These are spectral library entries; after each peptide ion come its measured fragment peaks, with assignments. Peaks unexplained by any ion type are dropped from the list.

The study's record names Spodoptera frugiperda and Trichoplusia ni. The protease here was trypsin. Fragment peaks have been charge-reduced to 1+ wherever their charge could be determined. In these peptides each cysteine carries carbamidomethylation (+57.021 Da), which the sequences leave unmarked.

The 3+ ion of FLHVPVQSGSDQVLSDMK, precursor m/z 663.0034
```
m/z 110.072 (I=43) imm H
m/z 117.066 (I=5) SG-28 internal
m/z 120.081 (I=22) imm F
m/z 129.102 (I=21) y1-18
m/z 130.086 (I=12) y1-17
m/z 145.061 (I=10) SG internal
m/z 147.113 (I=28) y1
m/z 169.134 (I=17) VP-28 internal
m/z 185.165 (I=5) VL-28 internal
m/z 197.128 (I=9) VP internal
m/z 203.066 (I=8) SD internal
m/z 209.140 (I=13) HV-28 internal
m/z 213.160 (I=4) VL internal
m/z 228.134 (I=5) VQ internal
m/z 232.093 (I=4) SGS internal
m/z 233.165 (I=7) a2
m/z 237.135 (I=23) HV internal
m/z 244.093 (I=15) DQ internal
m/z 260.143 (I=5) y2-18
m/z 278.153 (I=63) y2
m/z 298.141 (I=8) LSD-18 internal
m/z 316.150 (I=15) LSD internal
m/z 325.187 (I=11) PVQ internal
m/z 331.125 (I=7) SDQ internal
m/z 343.161 (I=6) DQV internal
m/z 347.119 (I=6) SGSD internal
m/z 350.219 (I=7) LHV internal
m/z 380.208 (I=6) b3-18
m/z 393.179 (I=13) y3
m/z 398.219 (I=100) b3
m/z 433.257 (I=6) HVPV internal
m/z 469.295 (I=14) a4
m/z 480.212 (I=44) y4
m/z 497.287 (I=67) b4
m/z 593.296 (I=43) y5
m/z 594.340 (I=13) b5
m/z 665.414 (I=29) a6
m/z 692.364 (I=20) y6
m/z 693.409 (I=31) b6
m/z 803.397 (I=15) y7-17
m/z 820.424 (I=6) y7
m/z 821.462 (I=13) b7
m/z 935.449 (I=11) y8
m/z 1022.483 (I=7) y9
m/z 1079.503 (I=10) y10
m/z 1148.527 (I=5) y11-18
m/z 1149.566 (I=7) b11-18
m/z 1166.539 (I=18) y11
```
Estimated probability: 99%